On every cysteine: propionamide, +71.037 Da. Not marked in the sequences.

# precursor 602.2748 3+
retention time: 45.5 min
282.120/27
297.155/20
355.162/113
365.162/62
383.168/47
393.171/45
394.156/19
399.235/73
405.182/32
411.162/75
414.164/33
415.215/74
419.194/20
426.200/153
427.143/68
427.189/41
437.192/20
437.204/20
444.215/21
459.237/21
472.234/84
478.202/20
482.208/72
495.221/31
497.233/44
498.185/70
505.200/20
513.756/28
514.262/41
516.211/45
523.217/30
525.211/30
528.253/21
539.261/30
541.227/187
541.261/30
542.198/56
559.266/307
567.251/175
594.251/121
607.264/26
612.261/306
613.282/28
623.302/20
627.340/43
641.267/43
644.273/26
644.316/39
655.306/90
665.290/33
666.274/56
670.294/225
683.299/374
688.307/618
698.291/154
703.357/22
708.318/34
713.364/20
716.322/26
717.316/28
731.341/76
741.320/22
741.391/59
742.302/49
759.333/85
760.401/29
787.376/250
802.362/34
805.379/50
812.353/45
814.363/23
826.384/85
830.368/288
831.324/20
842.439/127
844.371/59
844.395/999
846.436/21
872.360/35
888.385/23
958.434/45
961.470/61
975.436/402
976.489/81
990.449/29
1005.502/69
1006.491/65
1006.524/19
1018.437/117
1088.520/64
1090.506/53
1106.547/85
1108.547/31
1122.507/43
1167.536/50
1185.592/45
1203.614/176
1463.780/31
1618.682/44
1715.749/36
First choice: APQEADAFMGVESGHMK
Estimated confidence: 0.95
Modifications: none | Molecular formula: C76H117N21O26S2 | Calculated monoisotopic mass: 1803.7920 Da | Mass error: +5.8 ppm | Intensity explained: 60% | Bond coverage: 12 of 16 | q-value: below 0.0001 | Protein: Microtubule-associated protein 2 (MAP2, P11137) | Residues: 1084-1100 | Residues the ladder does not order: A1-Q3, H15-K17
Fragment annotation:
415.215 y3
472.234 y4
559.266 y5
688.307 y6
787.376 y7
844.395 y8
975.436 y9
1122.507 y10
297.155 b3
426.200 b4
497.233 b5
612.261 b6
683.299 b7
830.368 b8
1018.437 b10
670.294 y6-H2O
826.384 y8-H2O
1715.749 y16-H2O
594.251 b6-H2O
665.290 b7-H2O
666.274 b7-NH3
812.353 b8-H2O
655.306 a7
282.120 SGH internal
355.162 PQE internal
411.162 ESGH internal
541.227 PQEAD internal

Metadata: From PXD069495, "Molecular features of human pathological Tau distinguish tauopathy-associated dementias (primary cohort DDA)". The material is from Homo sapiens. Conditions of this sample: material: cerebral cortex; clinical group: chronic traumatic encephalopathy; extract: sarkosyl-insoluble fraction. Proteolytic enzyme: trypsin. Instrument = timsTOF Pro.